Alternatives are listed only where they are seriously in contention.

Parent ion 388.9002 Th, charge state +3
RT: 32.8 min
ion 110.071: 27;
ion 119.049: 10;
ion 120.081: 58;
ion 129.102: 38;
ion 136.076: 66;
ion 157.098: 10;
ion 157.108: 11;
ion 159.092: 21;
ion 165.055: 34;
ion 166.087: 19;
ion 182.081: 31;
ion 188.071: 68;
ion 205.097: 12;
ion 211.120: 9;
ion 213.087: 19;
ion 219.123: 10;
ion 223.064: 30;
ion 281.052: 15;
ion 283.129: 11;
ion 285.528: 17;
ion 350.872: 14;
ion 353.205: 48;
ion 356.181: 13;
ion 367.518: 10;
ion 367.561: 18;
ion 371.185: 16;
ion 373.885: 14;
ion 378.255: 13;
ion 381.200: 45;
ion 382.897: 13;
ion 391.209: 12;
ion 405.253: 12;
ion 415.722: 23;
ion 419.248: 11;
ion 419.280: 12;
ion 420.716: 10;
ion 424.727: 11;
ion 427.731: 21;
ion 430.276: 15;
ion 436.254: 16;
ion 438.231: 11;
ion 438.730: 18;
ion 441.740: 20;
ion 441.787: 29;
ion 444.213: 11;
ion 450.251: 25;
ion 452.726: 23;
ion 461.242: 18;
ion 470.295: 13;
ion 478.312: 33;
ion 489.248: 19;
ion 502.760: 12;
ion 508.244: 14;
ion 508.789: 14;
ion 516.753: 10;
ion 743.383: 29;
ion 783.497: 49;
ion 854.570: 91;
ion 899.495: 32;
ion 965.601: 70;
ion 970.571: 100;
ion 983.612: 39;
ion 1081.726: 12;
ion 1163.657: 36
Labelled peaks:
- 182.081: y1
- 283.129: y2
- 783.497: b7
- 441.787: b8 2+
- 983.612: b9
- 965.601: b9-H2O
- 382.897: precursor-H2O 3+
- 136.076: imm Y
Best hit: RSRKLAAVTY (prob. 90%)
Monoisotopic mass: 1163.6775 Da
Backbone bonds with an ion: 3 of 9
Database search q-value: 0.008
Protein: Septin-7 (SEPTIN7, Q16181)
Residues: 310-319
Taxon: Homo sapiens
Measured neutral mass: 1163.679 Da

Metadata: This one is from Homo sapiens. Prep note: protease digestion skipped. Data acquired on Orbitrap Ascend.